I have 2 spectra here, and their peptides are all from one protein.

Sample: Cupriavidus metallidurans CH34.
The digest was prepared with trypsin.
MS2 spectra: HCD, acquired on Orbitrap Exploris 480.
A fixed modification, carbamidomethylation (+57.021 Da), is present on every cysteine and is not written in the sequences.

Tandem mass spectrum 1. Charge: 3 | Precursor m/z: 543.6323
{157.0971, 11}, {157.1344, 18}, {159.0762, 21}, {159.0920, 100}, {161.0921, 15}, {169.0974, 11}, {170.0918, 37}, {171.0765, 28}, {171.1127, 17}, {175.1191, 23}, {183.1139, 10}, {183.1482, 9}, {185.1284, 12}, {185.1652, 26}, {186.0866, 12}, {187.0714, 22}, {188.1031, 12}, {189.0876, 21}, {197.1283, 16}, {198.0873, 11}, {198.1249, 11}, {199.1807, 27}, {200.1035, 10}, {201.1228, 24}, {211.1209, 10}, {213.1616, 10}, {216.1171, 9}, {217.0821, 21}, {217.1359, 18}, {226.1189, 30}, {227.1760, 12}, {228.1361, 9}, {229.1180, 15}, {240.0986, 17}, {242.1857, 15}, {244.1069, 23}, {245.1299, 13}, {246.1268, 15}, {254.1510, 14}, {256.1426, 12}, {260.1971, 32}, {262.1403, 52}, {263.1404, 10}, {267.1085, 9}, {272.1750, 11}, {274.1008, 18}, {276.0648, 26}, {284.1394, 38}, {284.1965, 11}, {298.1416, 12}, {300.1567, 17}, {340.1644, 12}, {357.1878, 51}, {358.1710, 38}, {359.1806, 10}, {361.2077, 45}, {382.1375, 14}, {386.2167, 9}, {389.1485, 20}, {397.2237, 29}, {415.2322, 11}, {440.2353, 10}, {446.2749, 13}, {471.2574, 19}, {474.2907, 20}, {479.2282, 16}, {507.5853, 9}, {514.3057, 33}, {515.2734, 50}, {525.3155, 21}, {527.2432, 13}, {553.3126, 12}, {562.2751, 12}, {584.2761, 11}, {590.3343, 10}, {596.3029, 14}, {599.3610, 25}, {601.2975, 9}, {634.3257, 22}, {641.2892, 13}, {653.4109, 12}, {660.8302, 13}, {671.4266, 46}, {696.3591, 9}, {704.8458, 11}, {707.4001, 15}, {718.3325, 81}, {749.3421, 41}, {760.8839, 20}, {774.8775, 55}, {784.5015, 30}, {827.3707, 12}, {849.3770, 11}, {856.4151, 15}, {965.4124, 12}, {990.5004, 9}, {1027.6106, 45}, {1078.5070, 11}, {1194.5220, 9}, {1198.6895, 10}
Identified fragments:
260.1971	y2 +LK
446.2749	y3 +W
671.4266	y5 +KP
784.5015	y6 +I
1027.6106	y8 +GW
514.3057	y8^2
599.3610	y10^2 +GL
707.4001	y12^2 +SE
242.1857	y2-18
525.3155	y4-18
198.0873	b3-18
584.2761	b7-18
641.2892	b8-18
827.3707	b9-18
188.1031	a3
159.0920	Imm-W
Leading candidate: GGTSEGLGWIKPWLK (confidence 0.99)

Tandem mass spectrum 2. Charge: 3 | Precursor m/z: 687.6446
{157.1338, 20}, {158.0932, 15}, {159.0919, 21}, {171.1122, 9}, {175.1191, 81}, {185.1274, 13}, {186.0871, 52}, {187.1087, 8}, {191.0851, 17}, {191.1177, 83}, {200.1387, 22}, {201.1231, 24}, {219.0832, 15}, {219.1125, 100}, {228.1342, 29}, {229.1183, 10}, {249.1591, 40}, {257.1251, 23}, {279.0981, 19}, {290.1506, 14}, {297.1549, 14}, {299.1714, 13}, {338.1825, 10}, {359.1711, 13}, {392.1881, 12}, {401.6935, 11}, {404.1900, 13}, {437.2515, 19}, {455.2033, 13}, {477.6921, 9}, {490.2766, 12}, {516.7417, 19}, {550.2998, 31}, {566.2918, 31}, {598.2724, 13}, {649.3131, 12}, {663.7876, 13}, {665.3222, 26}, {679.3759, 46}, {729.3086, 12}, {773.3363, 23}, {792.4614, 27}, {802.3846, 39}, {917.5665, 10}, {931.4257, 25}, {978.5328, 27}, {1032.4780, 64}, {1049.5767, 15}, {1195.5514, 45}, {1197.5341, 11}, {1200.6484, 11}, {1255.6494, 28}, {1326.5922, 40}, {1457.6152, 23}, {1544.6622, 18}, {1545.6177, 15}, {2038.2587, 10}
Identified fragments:
175.1191	y1 +R
550.2998	y4 +FLD
665.3222	y5 +D
802.3846	y6 +H
401.6935	y6^2
931.4257	y7 +E
1032.4780	y8 +T
516.7417	y8^2
1195.5514	y9 +Y
598.2724	y9^2
1326.5922	y10 +M
663.7876	y10^2
1457.6152	y11 +M
729.3086	y11^2
1544.6622	y12 +S
219.1125	b2 +FA
290.1506	b3 +A
404.1900	b4 +N
158.0932	y1-17
191.1177	a2
186.0871	int AN
200.1387	int NL-28
201.1231	int LS
228.1342	int NL
229.1183	int LD
257.1251	int AAN
299.1714	int ANL
Leading candidate: FAANLSMMYTEHDFLDR (confidence 0.99)

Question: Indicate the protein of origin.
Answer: Hydroxypyruvate isomerase (hyi1, Q1LMA8).

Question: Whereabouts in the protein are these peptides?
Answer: FAANLSMMYTEHDFLDR (4-20), GGTSEGLGWIKPWLK (245-259).

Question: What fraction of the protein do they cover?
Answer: A total of 32 of 260 residues (12%).